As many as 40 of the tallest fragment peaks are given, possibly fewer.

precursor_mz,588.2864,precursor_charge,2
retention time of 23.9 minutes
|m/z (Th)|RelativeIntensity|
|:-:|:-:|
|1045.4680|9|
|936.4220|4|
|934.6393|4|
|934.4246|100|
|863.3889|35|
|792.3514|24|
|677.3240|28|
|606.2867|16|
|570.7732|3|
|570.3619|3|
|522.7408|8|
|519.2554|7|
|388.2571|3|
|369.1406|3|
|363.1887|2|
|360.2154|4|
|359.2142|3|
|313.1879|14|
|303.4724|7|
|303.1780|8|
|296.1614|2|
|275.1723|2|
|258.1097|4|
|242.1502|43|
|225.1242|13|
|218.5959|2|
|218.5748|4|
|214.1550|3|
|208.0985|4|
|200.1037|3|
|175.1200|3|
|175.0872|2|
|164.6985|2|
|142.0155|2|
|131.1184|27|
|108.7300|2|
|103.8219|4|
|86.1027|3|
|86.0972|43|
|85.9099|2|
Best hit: LQAADASSEQR
Estimated confidence: high
Chemical formula: C46H78N16O20
Precursor mass error: +0.4 ppm
Backbone bonds with an ion: 8 of 10
From protein: MMS19 nucleotide excision repair protein (Mms19, Q95U54)
Neutral mass: 1174.558 Da
Fragment assignments:
L/I immonium 86.0972
y1 175.1200
internal QA 200.1037
a2 214.1550
b2-NH3 225.1242
b2 242.1502
internal EQ 258.1097
b3-NH3 296.1614
y2 303.1780
b3 313.1879
y4 519.2554
y10-H2O^2+ 522.7408
y5 606.2867
y6 677.3240
y7 792.3514
y8 863.3889
y9 934.4246
y10-NH3 1045.4680

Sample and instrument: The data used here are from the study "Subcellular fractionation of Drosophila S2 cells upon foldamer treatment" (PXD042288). Species sampled: Drosophila melanogaster. The sample: material: cultured cells; medium: Schneider's Drosophila medium; time: 48 h. The enzyme used for digestion was trypsin. Acquisition details: instrument Q Exactive HF, fragmentation HCD.